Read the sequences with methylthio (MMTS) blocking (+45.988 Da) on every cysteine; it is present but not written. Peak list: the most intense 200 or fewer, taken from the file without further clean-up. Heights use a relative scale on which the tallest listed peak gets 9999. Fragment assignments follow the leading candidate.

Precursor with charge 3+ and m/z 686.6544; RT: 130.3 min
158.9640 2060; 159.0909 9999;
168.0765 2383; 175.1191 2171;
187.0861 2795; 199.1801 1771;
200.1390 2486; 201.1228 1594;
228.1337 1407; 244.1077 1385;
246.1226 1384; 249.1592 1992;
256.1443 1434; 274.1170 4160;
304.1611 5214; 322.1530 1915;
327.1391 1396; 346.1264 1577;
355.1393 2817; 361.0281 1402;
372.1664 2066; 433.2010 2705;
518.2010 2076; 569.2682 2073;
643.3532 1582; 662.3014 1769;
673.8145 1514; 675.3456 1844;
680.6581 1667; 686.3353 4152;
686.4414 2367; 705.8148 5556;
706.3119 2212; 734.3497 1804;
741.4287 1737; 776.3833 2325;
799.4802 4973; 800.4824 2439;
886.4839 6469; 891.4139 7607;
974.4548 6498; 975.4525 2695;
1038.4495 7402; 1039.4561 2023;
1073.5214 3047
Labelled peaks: 175.1191 -> y1 +R, 304.1611 -> y2 +E, 433.2010 -> y3 +E, 675.3456 -> y5 +NK, 776.3833 -> y6 +T, 891.4139 -> y7 +D, 1038.4495 -> y8 +M(ox), 569.2682 -> y9++ +V, 662.3014 -> y10++ +W, 705.8148 -> y11++ +S, 372.1664 -> b3 +QGW, 974.4548 -> y8-CH4SO, 1073.5214 -> y9-CH4SO, 673.8145 -> y11-CH4SO++, 168.0765 -> b2-H2O, 355.1393 -> b3-NH3, 518.2010 -> b4-NH3, 680.6581 -> prec-H2O+++, 201.1228 -> internal LS, 244.1077 -> internal GW, 246.1226 -> internal SW-CO, 274.1170 -> internal SW, 159.0909 -> imm(W), 706.3119 -> y11++ isotope, 975.4525 -> y8-CH4SO isotope, 1039.4561 -> y8 isotope
Sequences that fit:
  QGWYLSWVM(ox)DTNKEER [near certain]
Formula: C91H132N24O29S
Mass error: +4.9 ppm
Matched intensity: 65%
Backbone bonds with an ion: 11 of 15
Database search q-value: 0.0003
Taxon: Saccharomyces cerevisiae
Neutral mass: 2056.941 Da
Order not shown by the fragments: Q1-W3, Y4-L5, N12-K13

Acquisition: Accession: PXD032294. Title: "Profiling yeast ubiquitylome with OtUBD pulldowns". Sample organism: Saccharomyces cerevisiae. Conditions of this sample: material: whole cell lysate, affinity pulldown eluate; medium: YPD; time: mid-exponential phase. Protease: trypsin. MS used: Q Exactive.